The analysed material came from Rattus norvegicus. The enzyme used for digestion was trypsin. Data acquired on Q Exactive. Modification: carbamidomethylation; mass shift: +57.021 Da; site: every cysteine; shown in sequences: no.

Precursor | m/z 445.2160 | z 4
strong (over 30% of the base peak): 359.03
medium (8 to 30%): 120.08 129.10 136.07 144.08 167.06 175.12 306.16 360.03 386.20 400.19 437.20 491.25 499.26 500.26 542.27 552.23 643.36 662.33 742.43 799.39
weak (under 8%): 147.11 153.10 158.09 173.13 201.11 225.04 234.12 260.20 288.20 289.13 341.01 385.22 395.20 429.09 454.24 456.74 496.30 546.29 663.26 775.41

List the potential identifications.
1. NRLDYHISVQDMMR, 0.99

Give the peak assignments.
Y immonium	136.07
y1-NH3	158.09
y1	175.12
y2-NH3	289.13
y2	306.16
b6(2+)	400.19
y3	437.20
b7(2+)	456.74
b8-H2O(2+)	491.25
b4	499.26
b8(2+)	500.26
y4	552.23
b5	662.33
y5-NH3	663.26
b6	799.39